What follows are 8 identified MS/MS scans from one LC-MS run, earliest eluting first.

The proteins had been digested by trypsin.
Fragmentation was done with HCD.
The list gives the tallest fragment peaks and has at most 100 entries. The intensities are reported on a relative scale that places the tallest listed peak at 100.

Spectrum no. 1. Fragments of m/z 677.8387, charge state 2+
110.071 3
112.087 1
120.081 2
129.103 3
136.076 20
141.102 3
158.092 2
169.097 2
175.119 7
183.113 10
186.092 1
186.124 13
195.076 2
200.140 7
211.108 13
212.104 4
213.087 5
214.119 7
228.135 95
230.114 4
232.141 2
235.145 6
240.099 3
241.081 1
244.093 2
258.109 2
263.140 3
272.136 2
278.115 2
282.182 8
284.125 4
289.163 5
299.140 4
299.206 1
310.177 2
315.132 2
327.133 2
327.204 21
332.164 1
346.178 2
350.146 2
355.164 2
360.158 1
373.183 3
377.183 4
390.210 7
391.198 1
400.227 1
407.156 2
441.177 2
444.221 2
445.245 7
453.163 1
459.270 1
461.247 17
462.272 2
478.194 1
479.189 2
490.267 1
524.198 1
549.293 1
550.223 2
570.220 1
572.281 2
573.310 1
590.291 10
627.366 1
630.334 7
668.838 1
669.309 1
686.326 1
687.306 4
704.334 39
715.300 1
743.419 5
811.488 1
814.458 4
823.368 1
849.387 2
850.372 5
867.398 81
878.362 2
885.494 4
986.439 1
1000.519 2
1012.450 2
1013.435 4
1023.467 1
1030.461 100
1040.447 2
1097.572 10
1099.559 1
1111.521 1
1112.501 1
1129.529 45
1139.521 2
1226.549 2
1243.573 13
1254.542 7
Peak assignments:
ion	m/z
y1 +R	175.119
y2 +G	232.141
y5 +GGL	459.270
y6 +N	573.310
y7 +G	630.334
y8 +L	743.419
y9 +A	814.458
y10 +A	885.494
y11 +D	1000.519
y12 +P	1097.572
y12 2+	549.293
b2 +QE	258.109
b3 +P	355.164
y1-NH3	158.092
b2-H2O	240.099
b2-NH3	241.081
b4-NH3	453.163
b5-NH3	524.198
a2	230.114
prec-H2O 2+	668.838
R-NH3 immonium	112.087
ID: QEPDAALGNGGLGR, strong, 85%
Neutral mass: 1353.663 Da

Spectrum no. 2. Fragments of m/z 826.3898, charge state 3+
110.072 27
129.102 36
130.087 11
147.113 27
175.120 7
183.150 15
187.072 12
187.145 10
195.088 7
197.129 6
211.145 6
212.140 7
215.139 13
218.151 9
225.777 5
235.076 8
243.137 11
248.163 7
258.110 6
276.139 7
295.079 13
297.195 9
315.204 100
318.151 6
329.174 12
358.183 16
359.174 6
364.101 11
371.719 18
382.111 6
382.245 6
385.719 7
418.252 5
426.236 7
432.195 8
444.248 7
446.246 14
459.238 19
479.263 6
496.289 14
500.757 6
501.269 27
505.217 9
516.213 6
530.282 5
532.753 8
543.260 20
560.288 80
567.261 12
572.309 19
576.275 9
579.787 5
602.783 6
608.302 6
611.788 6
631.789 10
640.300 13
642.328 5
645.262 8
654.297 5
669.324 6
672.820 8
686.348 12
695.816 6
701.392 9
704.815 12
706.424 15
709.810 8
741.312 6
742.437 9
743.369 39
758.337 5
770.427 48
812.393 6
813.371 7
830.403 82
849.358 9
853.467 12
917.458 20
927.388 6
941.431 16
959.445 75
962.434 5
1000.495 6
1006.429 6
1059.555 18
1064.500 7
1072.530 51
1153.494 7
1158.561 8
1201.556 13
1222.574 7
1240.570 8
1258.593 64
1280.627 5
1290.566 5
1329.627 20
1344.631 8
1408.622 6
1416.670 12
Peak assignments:
ion	m/z
y1 +K	147.113
y2 +T	248.163
y7	701.392
y10 +PNF	1059.555
y10 2+	530.282
b2 +TL	215.139
b9	1006.429
b10 +F	1153.494
b11 +H	1290.566
b12 2+ +Q	709.810
b13 2+ +P	758.337
y1-H2O	129.102
y1-NH3	130.087
b2-H2O	197.129
a2	187.145
H immonium	110.072
ID: TLDTAHHDDFHQPNFPDGAITK, strong, 90%
Neutral mass: 2476.148 Da

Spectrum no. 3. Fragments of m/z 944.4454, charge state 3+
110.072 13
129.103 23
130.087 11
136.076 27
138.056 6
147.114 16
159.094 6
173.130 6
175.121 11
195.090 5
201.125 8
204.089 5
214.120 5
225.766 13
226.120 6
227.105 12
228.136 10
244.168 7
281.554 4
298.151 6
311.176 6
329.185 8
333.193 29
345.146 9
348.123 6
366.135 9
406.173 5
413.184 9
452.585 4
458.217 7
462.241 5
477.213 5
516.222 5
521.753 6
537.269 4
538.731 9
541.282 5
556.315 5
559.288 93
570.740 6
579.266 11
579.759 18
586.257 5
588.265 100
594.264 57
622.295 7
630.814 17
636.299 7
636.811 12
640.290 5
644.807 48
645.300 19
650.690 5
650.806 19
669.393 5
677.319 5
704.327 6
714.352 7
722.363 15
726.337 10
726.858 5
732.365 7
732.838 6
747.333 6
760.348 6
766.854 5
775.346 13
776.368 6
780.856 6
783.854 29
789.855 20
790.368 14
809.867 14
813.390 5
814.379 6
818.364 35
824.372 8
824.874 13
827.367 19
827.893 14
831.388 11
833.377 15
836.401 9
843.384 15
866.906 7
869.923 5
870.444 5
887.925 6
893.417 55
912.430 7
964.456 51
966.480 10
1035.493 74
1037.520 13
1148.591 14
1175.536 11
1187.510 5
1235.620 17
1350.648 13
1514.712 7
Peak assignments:
ion	m/z
y1 +K	147.114
y2 +W	333.193
y3 +E	462.241
y4 +P	559.288
y5 +Y	722.363
y6 +N	836.401
y7 +G	893.417
y8 +A	964.456
y9 +A	1035.493
y10 +I	1148.591
y11 +S	1235.620
y12 +D	1350.648
b3 +VGG	214.120
b8	790.368
y1-NH3	130.087
y4-H2O	541.282
y5-H2O	704.327
b9-H2O	843.384
b11-NH3 2+	537.269
b14-H2O 2+	732.365
b14-NH3 2+	732.838
b15-H2O 2+	789.855
b16-H2O 2+	833.377
a2	129.103
internal SI-CO	173.130
internal SI	201.125
internal PE	227.105
internal YDS-H2O	348.123
internal YDS	366.135
internal AGNY	406.173
internal PEW	413.184
H immonium	110.072
Y immonium	136.076
W immonium	159.094
ID: VGGTNHSHATKDLYDSIAAGNYPEWK, very strong, 99%
Neutral mass: 2830.314 Da

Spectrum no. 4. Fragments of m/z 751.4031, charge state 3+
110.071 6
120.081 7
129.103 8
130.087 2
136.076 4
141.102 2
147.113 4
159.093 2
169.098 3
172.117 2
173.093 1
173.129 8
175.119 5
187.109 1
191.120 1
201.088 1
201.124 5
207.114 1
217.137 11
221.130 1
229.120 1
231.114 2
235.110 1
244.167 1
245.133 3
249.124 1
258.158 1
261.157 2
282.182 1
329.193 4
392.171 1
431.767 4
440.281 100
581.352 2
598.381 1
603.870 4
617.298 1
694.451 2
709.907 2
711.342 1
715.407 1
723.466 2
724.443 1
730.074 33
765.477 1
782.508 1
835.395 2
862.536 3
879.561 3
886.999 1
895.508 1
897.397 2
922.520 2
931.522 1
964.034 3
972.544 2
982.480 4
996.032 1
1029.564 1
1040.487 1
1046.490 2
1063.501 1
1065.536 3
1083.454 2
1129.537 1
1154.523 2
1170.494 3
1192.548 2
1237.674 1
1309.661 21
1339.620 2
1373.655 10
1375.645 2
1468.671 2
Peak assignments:
ion	m/z
y1 +R	175.119
y3 +PG	329.193
y5 +LR	598.381
y7 +AL	782.508
y8 +P	879.561
y8 2+	440.281
y11 2+ +VLD	603.870
y13 2+ +PD	709.907
y16 2+ +TNR	895.508
b2 +MI	245.133
b3 +M(+15.99)	392.171
b9	1046.490
b12 +VLD	1373.655
y5-NH3	581.352
y7-NH3	765.477
y8-NH3	862.536
y8-NH3 2+	431.767
y16-NH3 2+	886.999
y17-NH3 2+	922.520
y18-NH3 2+	996.032
b9-CH4SO	982.480
b12-CH4SO	1309.661
a2	217.137
prec-CH4SO 3+	730.074
internal PA-CO	141.102
internal PA	169.098
internal AT	173.093
internal LD-CO	201.124
internal LD	229.120
internal PAL	282.182
ID: MIM(+15.99)ATNRPDVLDPALLRPGR, strong, 90%; or M(+15.99)IMATNRPDVLDPALLRPGR, very weak, 10%
Too few site-determining ions to place the modification firmly.
Neutral mass: 2251.187 Da

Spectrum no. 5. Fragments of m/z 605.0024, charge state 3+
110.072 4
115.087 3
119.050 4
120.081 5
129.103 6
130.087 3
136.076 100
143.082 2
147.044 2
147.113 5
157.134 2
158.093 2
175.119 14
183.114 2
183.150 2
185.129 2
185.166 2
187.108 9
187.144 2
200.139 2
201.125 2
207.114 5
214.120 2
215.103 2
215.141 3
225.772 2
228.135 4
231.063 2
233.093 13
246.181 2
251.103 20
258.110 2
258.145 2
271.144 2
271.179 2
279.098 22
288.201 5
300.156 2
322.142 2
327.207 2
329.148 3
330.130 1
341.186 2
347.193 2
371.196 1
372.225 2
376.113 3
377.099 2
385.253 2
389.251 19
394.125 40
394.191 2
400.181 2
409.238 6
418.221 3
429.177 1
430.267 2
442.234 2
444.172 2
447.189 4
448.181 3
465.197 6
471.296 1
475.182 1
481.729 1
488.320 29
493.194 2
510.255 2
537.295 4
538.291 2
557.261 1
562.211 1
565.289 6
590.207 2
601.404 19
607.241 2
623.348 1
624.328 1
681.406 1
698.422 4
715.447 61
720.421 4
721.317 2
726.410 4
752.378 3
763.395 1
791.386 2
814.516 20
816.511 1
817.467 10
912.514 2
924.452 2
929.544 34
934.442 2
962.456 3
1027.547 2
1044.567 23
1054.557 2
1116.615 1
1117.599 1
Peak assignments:
ion	m/z
y1 +R	175.119
y2 +I	288.201
y3 +P	385.253
y6 +PTH	720.421
y7 +P	817.467
y7 2+	409.238
y10 +ADL	1116.615
b2 +AA	143.082
b3 +Q	271.144
b4 +E	400.181
b15 2+	763.395
y1-NH3	158.093
y2-NH3	271.179
y13-H2O 2+	698.422
a2	115.087
H immonium	110.072
ID: AAQEIALADLPPTHPIR, strong, 90%
Neutral mass: 1811.985 Da
Probable second peptide in the scan: YDDVNLVTIR, 2+, precursor 604.32. Ions: b2 279.098, y3 389.251, b3 394.125, y4 488.320, b4 493.194, y5 601.404, y6 715.447, y7 814.516, y8 929.544, y9 1044.567

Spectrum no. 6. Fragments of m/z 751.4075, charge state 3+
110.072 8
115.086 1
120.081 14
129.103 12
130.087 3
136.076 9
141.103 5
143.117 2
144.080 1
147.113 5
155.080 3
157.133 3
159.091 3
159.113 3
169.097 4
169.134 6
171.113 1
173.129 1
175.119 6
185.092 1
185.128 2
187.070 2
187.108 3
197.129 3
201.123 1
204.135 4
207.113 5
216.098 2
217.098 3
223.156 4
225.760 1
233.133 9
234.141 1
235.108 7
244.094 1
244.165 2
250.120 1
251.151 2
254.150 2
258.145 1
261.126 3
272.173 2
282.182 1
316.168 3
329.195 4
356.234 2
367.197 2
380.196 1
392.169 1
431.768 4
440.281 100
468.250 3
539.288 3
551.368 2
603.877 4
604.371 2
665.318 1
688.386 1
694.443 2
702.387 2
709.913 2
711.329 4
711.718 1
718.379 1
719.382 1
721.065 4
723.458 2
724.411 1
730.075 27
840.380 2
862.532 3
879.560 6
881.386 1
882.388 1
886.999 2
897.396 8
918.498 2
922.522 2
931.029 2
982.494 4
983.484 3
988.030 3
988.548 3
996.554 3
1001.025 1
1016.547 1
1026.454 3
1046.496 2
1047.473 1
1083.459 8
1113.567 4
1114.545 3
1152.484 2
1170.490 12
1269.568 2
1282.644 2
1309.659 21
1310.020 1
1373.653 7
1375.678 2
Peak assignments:
ion	m/z
y1 +R	175.119
y3 +PG	329.195
y6 2+ +LLR	356.234
y8 +PA	879.560
y8 2+	440.281
y11 2+ +VLD	603.877
y13 2+ +PD	709.913
y17 2+	931.029
y18 2+ +M	996.554
b2 +M(+15.99)I	261.126
b3 +M	392.169
b9	1046.496
b12 +VLD	1373.653
y6-NH3	694.443
y8-NH3	862.532
y8-NH3 2+	431.768
y16-NH3 2+	886.999
y17-NH3 2+	922.522
y18-NH3 2+	988.030
b2-CH4SO	197.129
b12-CH4SO	1309.659
a2	233.133
prec-CH4SO 3+	730.075
internal PAL	282.182
internal IMA	316.168
internal PALLR	551.368
ID: M(+15.99)IMATNRPDVLDPALLRPGR, strong, 90%
Neutral mass: 2251.201 Da
Probable second peptide in the scan: FSVSGEGEGDATYGK, 2+, precursor 752.33. Ions: y1 147.113, y2 204.135, b2 235.108, y3 367.197, y4 468.250, y5 539.288, y8 840.380, y9 897.396, y11 1083.459, y12 1170.490, y13 1269.568

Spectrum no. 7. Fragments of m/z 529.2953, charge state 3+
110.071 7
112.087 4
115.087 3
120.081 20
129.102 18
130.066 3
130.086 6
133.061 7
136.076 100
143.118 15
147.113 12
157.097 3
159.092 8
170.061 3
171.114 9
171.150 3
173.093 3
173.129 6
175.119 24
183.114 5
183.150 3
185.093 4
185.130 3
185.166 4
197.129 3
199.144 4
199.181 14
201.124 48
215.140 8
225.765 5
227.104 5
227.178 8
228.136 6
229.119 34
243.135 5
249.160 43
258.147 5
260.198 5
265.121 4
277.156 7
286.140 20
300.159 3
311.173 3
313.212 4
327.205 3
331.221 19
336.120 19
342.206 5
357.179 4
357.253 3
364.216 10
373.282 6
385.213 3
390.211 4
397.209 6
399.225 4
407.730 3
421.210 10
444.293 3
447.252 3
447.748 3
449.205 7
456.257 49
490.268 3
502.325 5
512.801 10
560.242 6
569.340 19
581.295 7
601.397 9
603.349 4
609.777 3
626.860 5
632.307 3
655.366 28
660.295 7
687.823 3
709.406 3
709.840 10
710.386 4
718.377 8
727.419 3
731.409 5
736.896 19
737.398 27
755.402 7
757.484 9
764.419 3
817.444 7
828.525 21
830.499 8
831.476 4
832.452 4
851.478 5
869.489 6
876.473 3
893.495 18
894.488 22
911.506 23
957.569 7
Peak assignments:
ion	m/z
y1 +R	175.119
y2 +R	331.221
y6	727.419
y6 2+	364.216
y7 2+ +S	407.730
y8 +P	911.506
y8 2+	456.257
y9 2+ +I	512.801
y10 2+ +I	569.340
y11 2+ +D	626.860
y12 2+ +G	655.366
y13 2+ +Y	736.896
b2 +IY	277.156
b4 +GD	449.205
y2-H2O	313.212
y6-H2O	709.406
y8-H2O	893.495
y8-NH3	894.488
y8-H2O 2+	447.252
y8-NH3 2+	447.748
a2	249.160
a4	421.210
internal PS-CO	157.097
internal PS	185.093
internal LA	185.130
internal II-CO	199.181
internal DI-CO	201.124
internal II	227.178
internal DI	229.119
internal GDI	286.140
internal YGD	336.120
internal DII	342.206
internal PLAD	397.209
internal GDII	399.225
internal PSPLAD	581.295
R-NH3 immonium	112.087
Y immonium	136.076
y13 2+ M+1	737.398
ID: IYGDIIPSPLADRR, very strong, 99%
Neutral mass: 1584.864 Da

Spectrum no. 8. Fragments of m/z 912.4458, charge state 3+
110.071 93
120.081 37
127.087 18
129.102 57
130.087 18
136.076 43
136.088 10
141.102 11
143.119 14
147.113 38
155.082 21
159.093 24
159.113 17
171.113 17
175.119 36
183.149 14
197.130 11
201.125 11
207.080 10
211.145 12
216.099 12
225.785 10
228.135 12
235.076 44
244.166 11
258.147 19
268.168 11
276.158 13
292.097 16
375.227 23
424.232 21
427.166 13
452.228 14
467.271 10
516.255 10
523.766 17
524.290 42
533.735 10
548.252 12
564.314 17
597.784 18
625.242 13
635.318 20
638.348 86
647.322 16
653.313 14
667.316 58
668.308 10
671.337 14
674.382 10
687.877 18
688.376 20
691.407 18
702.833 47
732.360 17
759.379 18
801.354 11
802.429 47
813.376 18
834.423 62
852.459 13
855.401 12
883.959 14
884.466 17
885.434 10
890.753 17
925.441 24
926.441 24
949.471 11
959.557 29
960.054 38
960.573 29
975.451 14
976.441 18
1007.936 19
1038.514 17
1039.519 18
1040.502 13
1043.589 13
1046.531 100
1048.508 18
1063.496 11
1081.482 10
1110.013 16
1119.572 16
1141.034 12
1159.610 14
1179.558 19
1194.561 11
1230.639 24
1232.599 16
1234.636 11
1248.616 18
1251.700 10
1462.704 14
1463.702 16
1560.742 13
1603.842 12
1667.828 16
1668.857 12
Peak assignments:
ion	m/z
y1 +K	147.113
y2 +E	276.158
y3 +V	375.227
y10	1043.589
y12 +HA	1251.700
y16	1667.828
y16 2+	834.423
y17 2+ +V	883.959
b2 +M(+15.99)S	235.076
b3 +G	292.097
y1-H2O	129.102
y1-NH3	130.087
y2-H2O	258.147
y16-CH4SO	1603.842
y16-CH4SO 2+	802.429
a2	207.080
internal PGM(+15.99)DHA	625.242
H immonium	110.071
Y immonium	136.076
W immonium	159.093
y17 2+ M+1	884.466
ID: M(+15.99)SGYNTLWVPGM(+15.99)DHAGIATQVVVEK, strong, 90%
Neutral mass: 2734.316 Da